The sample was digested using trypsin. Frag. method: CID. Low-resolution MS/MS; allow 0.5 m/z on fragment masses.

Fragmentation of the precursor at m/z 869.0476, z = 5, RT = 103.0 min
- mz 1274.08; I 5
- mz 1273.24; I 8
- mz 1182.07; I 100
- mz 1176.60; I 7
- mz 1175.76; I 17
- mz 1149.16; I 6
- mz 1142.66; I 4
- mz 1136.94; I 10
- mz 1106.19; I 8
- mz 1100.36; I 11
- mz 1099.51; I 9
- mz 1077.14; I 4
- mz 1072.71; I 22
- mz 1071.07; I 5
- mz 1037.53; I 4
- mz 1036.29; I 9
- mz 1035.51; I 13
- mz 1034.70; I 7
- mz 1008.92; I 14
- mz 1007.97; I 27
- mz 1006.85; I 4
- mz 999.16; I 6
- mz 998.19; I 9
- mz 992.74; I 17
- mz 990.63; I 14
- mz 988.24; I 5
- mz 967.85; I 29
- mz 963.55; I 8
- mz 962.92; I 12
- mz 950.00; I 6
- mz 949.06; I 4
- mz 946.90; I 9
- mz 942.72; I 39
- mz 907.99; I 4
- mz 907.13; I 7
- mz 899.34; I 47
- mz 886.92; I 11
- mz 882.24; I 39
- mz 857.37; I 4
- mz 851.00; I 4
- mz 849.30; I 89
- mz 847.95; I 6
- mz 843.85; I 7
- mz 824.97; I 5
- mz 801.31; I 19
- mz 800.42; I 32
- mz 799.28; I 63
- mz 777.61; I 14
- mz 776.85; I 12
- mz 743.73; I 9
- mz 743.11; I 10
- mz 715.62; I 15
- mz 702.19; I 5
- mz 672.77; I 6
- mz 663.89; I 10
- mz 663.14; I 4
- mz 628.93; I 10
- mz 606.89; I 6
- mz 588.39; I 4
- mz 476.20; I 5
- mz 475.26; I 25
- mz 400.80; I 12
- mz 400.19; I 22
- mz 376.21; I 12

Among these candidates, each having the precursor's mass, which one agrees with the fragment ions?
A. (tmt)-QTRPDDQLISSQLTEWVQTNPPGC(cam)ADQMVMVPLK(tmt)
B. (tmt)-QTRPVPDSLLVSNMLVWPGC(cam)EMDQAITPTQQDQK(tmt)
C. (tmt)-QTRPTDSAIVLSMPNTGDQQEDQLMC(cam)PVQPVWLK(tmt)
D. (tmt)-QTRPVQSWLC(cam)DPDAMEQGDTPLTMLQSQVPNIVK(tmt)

D, namely (tmt)-QTRPVQSWLC(cam)DPDAMEQGDTPLTMLQSQVPNIVK(tmt). Ion matches (b and y): 4 for A, 4 for B, 4 for C and 22 for D.

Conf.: very high, 99%
Fragment matches:
y1	376.21
y5^2+	400.19
y2	475.26
y2 isotope	476.20
y3	588.39
b8^2+	606.89
b10^2+ or y11^2+	743.73
y5	799.28
y5 isotope	800.42
b12^2+	849.30
y14^2+	899.34
b13^2+	907.13
b14^2+	942.72
b15^2+	1007.97
y17^2+	1035.51
b16^2+	1072.71
y18^2+	1099.51
b17^2+	1136.94
b20^2+	1273.24